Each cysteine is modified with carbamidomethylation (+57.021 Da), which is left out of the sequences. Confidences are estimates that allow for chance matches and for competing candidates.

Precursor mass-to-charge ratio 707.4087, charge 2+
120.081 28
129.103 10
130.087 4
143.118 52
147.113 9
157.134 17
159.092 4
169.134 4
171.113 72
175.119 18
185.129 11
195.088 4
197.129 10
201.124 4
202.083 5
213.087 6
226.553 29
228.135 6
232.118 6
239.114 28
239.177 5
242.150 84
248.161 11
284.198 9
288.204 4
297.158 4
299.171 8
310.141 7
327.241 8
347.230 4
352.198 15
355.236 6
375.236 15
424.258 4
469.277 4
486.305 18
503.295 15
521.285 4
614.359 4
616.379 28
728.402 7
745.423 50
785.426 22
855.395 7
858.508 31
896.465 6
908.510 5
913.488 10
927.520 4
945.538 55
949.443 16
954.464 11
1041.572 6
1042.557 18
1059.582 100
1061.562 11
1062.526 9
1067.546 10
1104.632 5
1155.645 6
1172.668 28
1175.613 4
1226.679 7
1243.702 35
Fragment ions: y1 175.119; y2 288.204; y3 375.236; y4 503.295; y5 616.379; y6 745.423; y7 858.508; y8 945.538; y9 1059.582; y10 1172.668; y11 1243.702; b2 171.113; b3 242.150; b4 355.236; b5 469.277; y6-NH3 728.402; y8-H2O 927.520; y9-H2O 1041.572; y9-NH3 1042.557; y9-H2O²⁺ 521.285; y10-NH3 1155.645; y11-NH3 1226.679; a2 143.118; a4 327.241; AL-CO internal 157.134; AL internal 185.129; SL internal 201.124; NS internal 202.083; LN internal 228.135; ALN internal 299.171
Match: AVALNSLELQSLR
Reliability: high
Close rivals: none
Modified residues: none
Chemical formula: C61H108N18O20
Calculated mass: 1412.7987 Da
Mass error: +2.9 ppm
Bond coverage: 11 of 12
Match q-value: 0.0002
Protein: Carbohydrate ABC transporter membrane protein 2, CUT1 family (Ferpe_0195, H9UA03)
Organism: Fervidobacterium pennivorans
Neutral mass: 1412.803 Da
Order not shown by the fragments: A1-V2
Probable co-eluting peptide: LGILSGM[+15.9949]PDGTFQGNQPLTR (3+), giving b3 284.198; y4 486.305; y5 614.359; b8 785.426; y8 913.488

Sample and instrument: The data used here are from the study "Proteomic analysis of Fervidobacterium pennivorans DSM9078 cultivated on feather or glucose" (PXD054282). The sample was sourced from Fervidobacterium pennivorans DSM 9078. The sample: strain: DSM 9078; genome: CP003260. Enzymatic digestion was performed using trypsin. Acquisition instrument: Orbitrap Exploris 480.